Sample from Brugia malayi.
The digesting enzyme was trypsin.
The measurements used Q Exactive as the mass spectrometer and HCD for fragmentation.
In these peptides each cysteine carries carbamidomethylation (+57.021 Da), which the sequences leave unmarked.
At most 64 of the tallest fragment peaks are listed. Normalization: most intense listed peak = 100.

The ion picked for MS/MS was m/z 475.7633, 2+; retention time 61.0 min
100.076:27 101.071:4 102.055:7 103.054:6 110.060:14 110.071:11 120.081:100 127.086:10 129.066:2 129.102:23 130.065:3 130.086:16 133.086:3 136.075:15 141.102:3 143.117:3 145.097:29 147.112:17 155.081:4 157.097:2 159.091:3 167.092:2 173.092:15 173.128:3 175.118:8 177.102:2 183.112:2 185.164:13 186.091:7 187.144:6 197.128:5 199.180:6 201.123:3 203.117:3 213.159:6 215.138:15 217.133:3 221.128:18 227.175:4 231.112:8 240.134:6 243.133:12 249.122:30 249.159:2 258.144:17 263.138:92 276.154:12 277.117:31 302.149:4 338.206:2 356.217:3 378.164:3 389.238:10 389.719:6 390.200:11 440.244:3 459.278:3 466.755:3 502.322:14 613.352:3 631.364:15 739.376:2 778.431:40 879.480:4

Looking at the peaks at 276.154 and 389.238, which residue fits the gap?
The gap is 113.084, which matches leucine or isoleucine (L/I), residue mass 113.084.

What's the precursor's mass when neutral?
It is 949.512 Da, since (m/z − 1.00728) × 2 gives that value.

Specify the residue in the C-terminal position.
K, lysine.

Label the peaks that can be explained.
147.112 = y1; 276.154 = y2; 389.238 = y3; 502.322 = y4; 631.364 = y5; 778.431 = y6; 389.719 = y6 2+; 879.480 = y7; 440.244 = y7 2+; 173.092 = b2; 129.102 = y1-H2O; 130.086 = y1-NH3; 258.144 = y2-H2O; 613.352 = y5-H2O; 155.081 = b2-H2O; 302.149 = b3-H2O; 145.097 = a2; 466.755 = precursor-H2O 2+; 199.180 = internal LL-CO; 215.138 = internal EL-CO; 221.128 = internal TF-CO; 227.175 = internal LL; 231.112 = internal TF-H2O; 243.133 = internal EL; 249.122 = internal TF; 277.117 = internal FE; 338.206 = internal ELL-H2O; 356.217 = internal ELL; 378.164 = internal TFE; 390.200 = internal FEL; 102.055 = immonium E; 120.081 = immonium F

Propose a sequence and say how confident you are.
1. ATFELLEK, firm, 99%

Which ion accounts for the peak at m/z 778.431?
The ion at m/z 778.431 is y6, corresponding to the last 6 residues (FELLEK), charge 1+.